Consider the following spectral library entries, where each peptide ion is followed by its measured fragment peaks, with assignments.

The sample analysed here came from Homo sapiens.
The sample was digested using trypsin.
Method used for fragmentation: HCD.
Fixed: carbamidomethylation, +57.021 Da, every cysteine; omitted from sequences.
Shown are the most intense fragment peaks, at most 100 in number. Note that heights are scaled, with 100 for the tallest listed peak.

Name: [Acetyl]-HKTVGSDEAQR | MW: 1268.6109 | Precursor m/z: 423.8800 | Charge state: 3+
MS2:
110.0725 12 (immonium H)
115.2416 4
118.7671 4
145.0618 5 (GS internal)
155.0940 9
170.0936 6
175.1198 46 (y1)
175.8581 5
177.0479 5
183.0779 6
231.6454 16
240.6524 9
242.0791 12
245.0793 8 (DE internal)
286.1518 15 (y2-NH3)
303.1795 32 (y2)
308.1729 90 (b2)
339.1897 11
342.1200 7
347.1849 39
357.1884 9 (y3-NH3)
373.1387 7
373.1993 28
374.2159 100 (y3)
409.2197 29 (b3)
485.2470 18 (y4-H2O)
490.2809 16 (b4-H2O)
503.2605 68 (y4)
508.2930 13 (b4)
565.3133 16 (b5)
618.2897 17 (y5)
749.3677 9 (b7-H2O)
Reliability: 99%

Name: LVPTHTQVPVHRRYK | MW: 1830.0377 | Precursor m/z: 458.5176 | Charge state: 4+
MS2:
101.0712 4 (immonium Q)
102.0555 22
110.0717 60 (immonium H)
120.0812 20
129.1024 55 (y1-H2O)
130.0867 27 (y1-NH3)
133.1024 3
136.0758 33 (immonium Y)
141.0666 3
143.1181 13
144.0655 3
147.0765 8 (y2-NH3++)
147.1131 42 (y1)
157.1345 4
167.0556 5
170.0930 6
171.1131 20 (PT-CO internal)
180.1024 6
183.1511 6
185.1652 100 (a2)
199.1086 13 (PT internal)
199.1814 15
201.0879 4
201.1237 3
203.0661 5
204.1342 5
213.1604 27 (b2)
214.0831 5
225.0419 11
232.0940 6
239.0942 7
239.1162 7 (TH internal)
244.0949 4
246.1004 3
248.1613 3
249.0920 3
266.8291 4
276.1569 4
299.0619 5
310.1771 13 (y2)
319.1605 5
357.1663 4
379.7104 3
390.2221 4
403.2043 4
405.4791 4 (y13++++)
409.1959 4
425.5651 13
431.5673 5
431.9048 8
449.7538 6
450.7120 4
462.5880 4
468.2624 26
474.2701 47 (y11+++)
478.2841 7 (y7++)
490.6019 6
496.6034 16
496.9392 18
497.6015 16
501.9480 20
507.9505 7 (y12+++)
508.2861 12 (y12+++ isotope)
527.8116 8
528.3033 7 (b10-NH3++)
534.2982 21
534.6362 26
534.9613 7
540.3044 74 (y13+++)
550.2388 5
557.2829 7
558.2714 11
578.3231 13
591.8476 18 (y9++)
613.8112 6
624.2750 4
633.8599 6 (y10-NH3++)
637.8540 4
642.3696 54 (y10++)
646.8535 13
647.3544 14
697.3740 5
701.8995 7 (y11-H2O++)
702.3818 5 (y11-NH3++)
702.8753 5
710.9032 39 (y11++)
744.9068 5
747.3815 5
752.9132 6 (y12-NH3++)
761.4317 28
848.7557 4
Reliability: 99%